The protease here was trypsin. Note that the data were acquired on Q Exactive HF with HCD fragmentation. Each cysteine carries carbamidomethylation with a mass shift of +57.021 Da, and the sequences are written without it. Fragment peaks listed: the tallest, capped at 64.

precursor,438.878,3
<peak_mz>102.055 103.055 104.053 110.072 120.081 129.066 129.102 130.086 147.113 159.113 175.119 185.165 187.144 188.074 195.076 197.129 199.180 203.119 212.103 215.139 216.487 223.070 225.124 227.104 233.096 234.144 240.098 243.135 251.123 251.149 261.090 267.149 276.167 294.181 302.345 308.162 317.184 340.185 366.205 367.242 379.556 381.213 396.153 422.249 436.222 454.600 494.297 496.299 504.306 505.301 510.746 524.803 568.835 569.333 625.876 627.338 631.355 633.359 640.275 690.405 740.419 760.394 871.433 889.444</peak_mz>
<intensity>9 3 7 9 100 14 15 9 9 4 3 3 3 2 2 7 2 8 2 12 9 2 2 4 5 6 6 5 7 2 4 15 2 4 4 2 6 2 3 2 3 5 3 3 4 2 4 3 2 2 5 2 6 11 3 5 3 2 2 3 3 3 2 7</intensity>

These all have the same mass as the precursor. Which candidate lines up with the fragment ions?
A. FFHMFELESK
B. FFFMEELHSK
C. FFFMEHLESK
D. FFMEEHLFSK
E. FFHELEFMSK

(D)
The b and y ion matches total 3 for A, 3 for B, 3 for C, 8 for D and 3 for E.

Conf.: 0.99
Interpreted peaks:
- 147.11: y1
- 234.14: y2
- 381.21: y3
- 494.30: y4
- 631.36: y5
- 760.39: y6
- 889.44: y7
- 510.75: y8 2+
- 129.10: y1-H2O
- 130.09: y1-NH3
- 871.43: y7-H2O
- 436.22: y7-H2O 2+
- 267.15: a2
- 233.10: internal ME-CO
- 251.15: internal HL
- 261.09: internal ME
- 396.15: internal EEH
- 102.06: imm(E)
- 104.05: imm(M)
- 110.07: imm(H)
- 120.08: imm(F)